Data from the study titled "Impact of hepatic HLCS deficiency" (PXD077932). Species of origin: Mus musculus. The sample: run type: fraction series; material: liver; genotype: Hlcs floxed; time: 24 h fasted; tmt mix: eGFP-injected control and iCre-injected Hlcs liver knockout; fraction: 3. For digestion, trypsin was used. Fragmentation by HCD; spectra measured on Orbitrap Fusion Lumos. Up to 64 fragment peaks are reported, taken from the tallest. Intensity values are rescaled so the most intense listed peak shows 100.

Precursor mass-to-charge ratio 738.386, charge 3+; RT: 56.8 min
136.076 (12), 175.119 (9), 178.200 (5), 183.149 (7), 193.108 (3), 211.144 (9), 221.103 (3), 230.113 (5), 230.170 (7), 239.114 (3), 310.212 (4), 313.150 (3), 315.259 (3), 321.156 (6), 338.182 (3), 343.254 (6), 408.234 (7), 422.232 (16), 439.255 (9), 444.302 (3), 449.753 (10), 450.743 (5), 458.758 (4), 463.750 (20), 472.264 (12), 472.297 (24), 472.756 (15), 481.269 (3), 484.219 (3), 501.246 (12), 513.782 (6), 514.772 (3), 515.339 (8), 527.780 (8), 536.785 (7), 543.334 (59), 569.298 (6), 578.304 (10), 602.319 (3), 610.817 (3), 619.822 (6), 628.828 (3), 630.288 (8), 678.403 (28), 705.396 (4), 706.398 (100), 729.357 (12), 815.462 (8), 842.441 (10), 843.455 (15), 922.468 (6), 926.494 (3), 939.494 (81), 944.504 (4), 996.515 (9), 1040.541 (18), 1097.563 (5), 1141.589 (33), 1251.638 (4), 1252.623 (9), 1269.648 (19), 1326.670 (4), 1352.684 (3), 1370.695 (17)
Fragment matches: 136.076: imm Y | 175.119: y(1) | 183.149: int(PL-28) | 211.144: int(PL) | 221.103: int(HT-18) | 230.113: int(TQ) | 230.170: intact tag | 239.114: int(HT) | 310.212: int(PLV) | 315.259: a(1) | 321.156: y(2)-17 | 338.182: y(2) | 343.254: b(1) | 422.232: b(5)^2 | 439.255: int(PLVE) | 444.302: a(2) | 463.750: b(6)-18^2 | 472.297: b(2) | 472.756: b(6)^2 | 484.219: y(3)-17 | 501.246: y(3) | 515.339: a(3) | 527.780: b(7)-18^2 | 536.785: b(7)^2 | 543.334: b(3) | 578.304: b(8)-18^2 | 602.319: int(PLVEY) | 628.828: b(9)-18^2 | 630.288: y(4) | 678.403: a(4) | 706.398: b(4) | 729.357: y(5) | 815.462: a(5) | 842.441: y(6) | 843.455: b(5) | 922.468: y(7)-17 | 926.494: b(6)-18 | 939.494: y(7) | 944.504: b(6) | 1040.541: y(8) | 1141.589: y(9) | 1251.638: y(10)-18 | 1252.623: y(10)-17 | 1269.648: y(10) | 1352.684: y(11)-18 | 1370.695: y(11)
Top candidate: [+229.1629]-LEAYHTQTTPLVEYYR (high)
Matched intensity: 87% | Cleavages seen: 15 of 15 | Protein: Adenylate kinase 2, mitochondrial (Ak2, Q9WTP6) | Location: 187-202 | Order not fixed by the main ion series: none